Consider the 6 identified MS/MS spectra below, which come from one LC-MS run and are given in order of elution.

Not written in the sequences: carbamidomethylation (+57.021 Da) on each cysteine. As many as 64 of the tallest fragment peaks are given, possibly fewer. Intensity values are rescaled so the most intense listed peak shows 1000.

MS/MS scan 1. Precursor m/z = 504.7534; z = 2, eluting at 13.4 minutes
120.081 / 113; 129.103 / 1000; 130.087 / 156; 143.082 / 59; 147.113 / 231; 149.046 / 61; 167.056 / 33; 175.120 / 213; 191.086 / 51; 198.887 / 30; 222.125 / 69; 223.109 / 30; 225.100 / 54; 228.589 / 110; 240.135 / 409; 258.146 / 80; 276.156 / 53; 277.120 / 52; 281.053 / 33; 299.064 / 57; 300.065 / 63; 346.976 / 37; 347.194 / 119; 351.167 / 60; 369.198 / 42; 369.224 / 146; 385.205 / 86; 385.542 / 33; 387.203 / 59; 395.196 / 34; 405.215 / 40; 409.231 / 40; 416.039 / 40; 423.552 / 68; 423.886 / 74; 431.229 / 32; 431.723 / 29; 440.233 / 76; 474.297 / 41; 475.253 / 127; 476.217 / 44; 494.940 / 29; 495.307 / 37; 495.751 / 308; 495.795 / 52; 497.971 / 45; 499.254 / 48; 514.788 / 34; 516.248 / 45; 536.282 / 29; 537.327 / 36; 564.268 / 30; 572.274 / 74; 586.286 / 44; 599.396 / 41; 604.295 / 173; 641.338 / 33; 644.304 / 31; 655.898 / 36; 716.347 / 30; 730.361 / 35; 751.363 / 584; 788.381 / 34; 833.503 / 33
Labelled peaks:
m/z 147.113: y1 +K
m/z 276.156: y2 +E
m/z 347.194: y3 +A
m/z 475.253: y4 +Q
m/z 604.295: y5 +E
m/z 751.363: y6 +F
m/z 440.233: y7++ +K
m/z 258.146: b2 +EK
m/z 405.215: b3 +F
m/z 129.103: y1-H2O
m/z 130.087: y1-NH3
m/z 586.286: y5-H2O
m/z 431.229: y7-H2O++
m/z 431.723: y7-NH3++
m/z 240.135: b2-H2O
m/z 387.203: b3-H2O
m/z 516.248: b4-H2O
m/z 644.304: b5-H2O
m/z 495.751: p-H2O++
m/z 277.120: int(FE)
m/z 476.217: int(FEQA)
m/z 120.081: imm F
Peptide call: EKFEQAEK
Assignment confidence: secure, 99%
Close rivals: none
Matched intensity: 63%
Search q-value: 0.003
Protein: Kinesin-like protein KIF14 (KIF14, Q15058)
Location: 771-778
Precursor neutral mass: 1007.492 Da

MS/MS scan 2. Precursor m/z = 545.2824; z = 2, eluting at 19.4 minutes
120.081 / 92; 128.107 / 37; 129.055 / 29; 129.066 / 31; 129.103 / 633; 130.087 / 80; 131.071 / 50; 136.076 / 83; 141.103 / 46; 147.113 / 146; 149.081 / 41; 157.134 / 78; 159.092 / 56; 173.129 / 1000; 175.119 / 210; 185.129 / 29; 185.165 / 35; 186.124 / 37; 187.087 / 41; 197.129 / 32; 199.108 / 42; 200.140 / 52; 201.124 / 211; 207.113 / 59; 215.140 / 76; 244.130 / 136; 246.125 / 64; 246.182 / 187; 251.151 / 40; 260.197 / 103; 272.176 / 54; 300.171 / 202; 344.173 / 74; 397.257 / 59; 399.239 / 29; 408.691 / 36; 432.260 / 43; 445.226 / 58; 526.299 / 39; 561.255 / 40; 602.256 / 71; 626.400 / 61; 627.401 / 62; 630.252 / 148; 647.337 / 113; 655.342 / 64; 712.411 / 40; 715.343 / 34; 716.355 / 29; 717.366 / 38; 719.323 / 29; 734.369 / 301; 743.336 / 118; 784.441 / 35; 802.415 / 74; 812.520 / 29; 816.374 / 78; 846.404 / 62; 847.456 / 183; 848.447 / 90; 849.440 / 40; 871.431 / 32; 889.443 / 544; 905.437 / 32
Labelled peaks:
m/z 147.113: y1 +K
m/z 260.197: y2 +I
m/z 397.257: y3 +H
m/z 526.299: y4 +E
m/z 655.342: y5 +E
m/z 802.415: y6 +F
m/z 889.443: y7 +S
m/z 445.226: y7++
m/z 201.124: b2 +TV
m/z 129.103: y1-H2O
m/z 130.087: y1-NH3
m/z 871.431: y7-H2O
m/z 173.129: a2
m/z 120.081: imm F
Peptide call: TVSFEEHIK
Assignment confidence: secure, 99%
Close rivals: none
Matched intensity: 47%
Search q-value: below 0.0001
Precursor neutral mass: 1088.550 Da
Likely also present: SGVISGGASDLK, charge 2, m/z 545.79; its peaks: b3 244.130, y7 647.337, b9 716.355, y8 734.369, y9 847.456

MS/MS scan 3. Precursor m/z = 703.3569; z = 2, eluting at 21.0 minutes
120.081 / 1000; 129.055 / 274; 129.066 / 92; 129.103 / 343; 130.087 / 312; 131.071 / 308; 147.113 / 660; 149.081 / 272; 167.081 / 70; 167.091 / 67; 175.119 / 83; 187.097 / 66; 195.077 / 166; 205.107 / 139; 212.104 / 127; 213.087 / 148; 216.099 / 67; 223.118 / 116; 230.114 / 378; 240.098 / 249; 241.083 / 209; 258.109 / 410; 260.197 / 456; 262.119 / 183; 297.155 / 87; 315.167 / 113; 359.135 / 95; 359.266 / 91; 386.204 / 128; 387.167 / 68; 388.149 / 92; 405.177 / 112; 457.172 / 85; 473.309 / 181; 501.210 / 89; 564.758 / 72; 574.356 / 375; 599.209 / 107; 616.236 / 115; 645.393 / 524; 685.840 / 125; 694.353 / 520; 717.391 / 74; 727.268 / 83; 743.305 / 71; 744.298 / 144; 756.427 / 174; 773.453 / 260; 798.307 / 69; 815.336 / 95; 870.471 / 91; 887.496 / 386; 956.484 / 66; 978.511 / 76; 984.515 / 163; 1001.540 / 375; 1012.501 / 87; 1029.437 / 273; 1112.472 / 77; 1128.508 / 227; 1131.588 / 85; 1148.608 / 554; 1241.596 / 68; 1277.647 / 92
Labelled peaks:
m/z 147.113: y1 +K
m/z 260.197: y2 +I
m/z 359.266: y3 +V
m/z 473.309: y4 +N
m/z 574.356: y5 +T
m/z 645.393: y6 +A
m/z 773.453: y7 +Q
m/z 887.496: y8 +N
m/z 1001.540: y9 +N
m/z 1148.608: y10 +F
m/z 1277.647: y11 +E
m/z 258.109: b2 +QE
m/z 405.177: b3 +F
m/z 129.103: y1-H2O
m/z 130.087: y1-NH3
m/z 756.427: y7-NH3
m/z 870.471: y8-NH3
m/z 984.515: y9-NH3
m/z 1131.588: y10-NH3
m/z 240.098: b2-H2O
m/z 241.083: b2-NH3
m/z 387.167: b3-H2O
m/z 388.149: b3-NH3
m/z 501.210: b4-H2O
m/z 616.236: b5-NH3
m/z 743.305: b6-H2O
m/z 744.298: b6-NH3
m/z 815.336: b7-NH3
m/z 1029.437: b9-H2O
m/z 1128.508: b10-H2O
m/z 1241.596: b11-H2O
m/z 230.114: a2
m/z 694.353: p-H2O++
m/z 216.099: int(TN)
m/z 262.119: int(FN)
m/z 297.155: int(TNV-H2O)
m/z 315.167: int(TNV)
m/z 386.204: int(ATNV)
m/z 120.081: imm F
Peptide call: QEFNNQATNVIK
Assignment confidence: secure, 99%
Close rivals: none
Matched intensity: 77%
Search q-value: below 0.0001
Protein: Centrosomal protein of 152 kDa (CEP152, O94986)
Location: 159-170
Precursor neutral mass: 1404.699 Da

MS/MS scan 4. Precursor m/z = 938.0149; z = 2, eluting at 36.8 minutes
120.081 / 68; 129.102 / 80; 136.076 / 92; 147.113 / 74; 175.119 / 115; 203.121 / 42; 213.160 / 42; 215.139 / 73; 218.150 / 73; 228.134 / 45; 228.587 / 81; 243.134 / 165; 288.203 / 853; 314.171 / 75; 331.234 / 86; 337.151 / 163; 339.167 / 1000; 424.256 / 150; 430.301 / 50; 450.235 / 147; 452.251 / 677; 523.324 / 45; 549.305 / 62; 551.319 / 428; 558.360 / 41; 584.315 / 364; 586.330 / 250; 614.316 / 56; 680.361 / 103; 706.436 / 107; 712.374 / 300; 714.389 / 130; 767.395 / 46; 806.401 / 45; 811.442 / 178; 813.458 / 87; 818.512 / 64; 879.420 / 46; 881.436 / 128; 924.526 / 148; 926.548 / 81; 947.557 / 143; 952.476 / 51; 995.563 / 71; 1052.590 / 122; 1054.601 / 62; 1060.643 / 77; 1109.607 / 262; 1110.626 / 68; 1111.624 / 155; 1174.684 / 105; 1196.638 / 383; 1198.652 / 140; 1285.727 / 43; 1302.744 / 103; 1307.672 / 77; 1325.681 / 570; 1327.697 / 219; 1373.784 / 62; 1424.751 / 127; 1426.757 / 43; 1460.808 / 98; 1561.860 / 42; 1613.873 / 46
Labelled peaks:
m/z 147.113: y1 +K
m/z 218.150: y2 +A
m/z 331.234: y3 +I
m/z 430.301: y4 +V
m/z 558.360: y5 +Q
m/z 818.512: y7 +FL
m/z 947.557: y8 +E
m/z 1060.643: y9 +I
m/z 1174.684: y10 +N
m/z 1302.744: y11 +Q
m/z 1373.784: y12 +A
m/z 1460.808: y13 +S
m/z 1561.860: y14 +T
m/z 243.134: b2 +LE
m/z 314.171: b3 +A
m/z 129.102: y1-H2O
m/z 1285.727: y11-NH3
m/z 215.139: a2
m/z 120.081: imm F
Peptide call: LEATSAQNIEFLQVIAK
Assignment confidence: probable, 90%
Close rivals: none
Matched intensity: 15%
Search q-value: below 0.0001
Protein: Outer dense fiber protein 2 (ODF2, Q5BJF6)
Location: 673-689
Precursor neutral mass: 1874.015 Da

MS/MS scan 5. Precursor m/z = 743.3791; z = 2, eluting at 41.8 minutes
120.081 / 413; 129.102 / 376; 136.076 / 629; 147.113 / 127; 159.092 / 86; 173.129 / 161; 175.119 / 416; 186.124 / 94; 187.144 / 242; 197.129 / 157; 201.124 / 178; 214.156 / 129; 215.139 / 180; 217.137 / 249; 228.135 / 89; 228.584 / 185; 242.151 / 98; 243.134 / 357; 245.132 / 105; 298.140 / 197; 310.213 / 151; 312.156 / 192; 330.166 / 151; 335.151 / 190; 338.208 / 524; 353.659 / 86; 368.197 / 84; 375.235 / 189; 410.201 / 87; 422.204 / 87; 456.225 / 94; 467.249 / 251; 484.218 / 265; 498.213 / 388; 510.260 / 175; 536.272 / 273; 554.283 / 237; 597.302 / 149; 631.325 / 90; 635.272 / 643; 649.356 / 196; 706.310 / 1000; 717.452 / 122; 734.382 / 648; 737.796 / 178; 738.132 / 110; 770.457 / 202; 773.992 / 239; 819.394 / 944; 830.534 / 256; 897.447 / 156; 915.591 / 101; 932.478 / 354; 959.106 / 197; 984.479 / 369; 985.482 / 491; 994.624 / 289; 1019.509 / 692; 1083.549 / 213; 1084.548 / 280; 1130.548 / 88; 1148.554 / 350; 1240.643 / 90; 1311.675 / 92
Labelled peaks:
m/z 175.119: y1 +R
m/z 335.151: y2 +C
m/z 498.213: y3 +Y
m/z 635.272: y4 +H
m/z 706.310: y5 +A
m/z 819.394: y6 +L
m/z 410.201: y6++
m/z 932.478: y7 +L
m/z 1019.509: y8 +S
m/z 510.260: y8++
m/z 1148.554: y9 +E
m/z 631.325: y10++ +L
m/z 338.208: b3 +(pyro)-QLL
m/z 467.249: b4 +E
m/z 554.283: b5 +S
m/z 1130.548: y9-H2O
m/z 536.272: b5-H2O
m/z 649.356: b6-H2O
m/z 197.129: a2
m/z 310.213: a3
m/z 734.382: p-H2O++
m/z 173.129: int(SL-CO)
m/z 201.124: int(SL)
m/z 215.139: int(LE-CO)
m/z 243.134: int(LE)
m/z 312.156: int(LES-H2O)
m/z 330.166: int(LES)
m/z 136.076: imm Y
Peptide call: (pyro)-QLLESLLAHYCR
Assignment confidence: secure, 99%
Close rivals: none
Matched intensity: 59%
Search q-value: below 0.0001
Protein: GATOR2 complex protein WDR59 (WDR59, Q6PJI9)
Location: 727-738
Precursor neutral mass: 1484.744 Da

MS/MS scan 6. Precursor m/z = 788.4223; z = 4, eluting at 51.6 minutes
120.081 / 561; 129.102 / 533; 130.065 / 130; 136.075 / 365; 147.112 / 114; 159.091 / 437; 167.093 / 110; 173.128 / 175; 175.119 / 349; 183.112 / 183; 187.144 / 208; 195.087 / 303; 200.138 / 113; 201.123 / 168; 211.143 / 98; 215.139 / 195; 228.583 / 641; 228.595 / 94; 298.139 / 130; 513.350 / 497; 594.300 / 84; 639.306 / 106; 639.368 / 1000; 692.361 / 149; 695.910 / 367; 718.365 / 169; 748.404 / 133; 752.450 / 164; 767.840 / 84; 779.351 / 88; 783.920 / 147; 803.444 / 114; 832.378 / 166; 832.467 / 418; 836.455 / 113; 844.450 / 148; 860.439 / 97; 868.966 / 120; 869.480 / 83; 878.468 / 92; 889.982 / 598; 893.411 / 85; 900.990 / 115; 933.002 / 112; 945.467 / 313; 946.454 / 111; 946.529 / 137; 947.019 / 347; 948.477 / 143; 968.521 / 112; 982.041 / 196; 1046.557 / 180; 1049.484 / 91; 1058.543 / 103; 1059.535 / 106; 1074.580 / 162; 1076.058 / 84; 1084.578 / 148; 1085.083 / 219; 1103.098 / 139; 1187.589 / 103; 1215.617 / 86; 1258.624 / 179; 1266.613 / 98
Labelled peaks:
m/z 175.119: y1 +R
m/z 513.350: y4 +KPL
m/z 639.368: y11++
m/z 695.910: y12++ +L
m/z 752.450: y13++ +I
m/z 832.467: y14++ +C
m/z 889.982: y15++ +D
m/z 946.529: y16++ +L
m/z 982.041: y17++ +A
m/z 1046.557: y18++ +E
m/z 1103.098: y19++ +L
m/z 832.378: b9
m/z 945.467: b10 +L
m/z 1058.543: b11 +L
m/z 1187.589: b12 +E
m/z 594.300: b12++
m/z 1258.624: b13 +A
m/z 783.920: p-NH3++++
Peptide call: KDGNASGTTLLEALDCILPPTRPTDKPLR selected as M+1
Assignment confidence: probable, 90%
Close rivals: none
Matched intensity: 39%
Precursor neutral mass: 3149.660 Da (M+1 peak)

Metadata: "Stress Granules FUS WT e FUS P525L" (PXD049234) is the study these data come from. Species: Homo sapiens. Sample details: material: stress granule immunoprecipitate; genotype: FUS wild type; treatment: anti-GFP pull-down (GFP-G3BP1); stress: sodium arsenite 0.5 mM. The enzyme used for digestion was trypsin. Mass spectrometer Orbitrap Exploris 480, fragmentation HCD.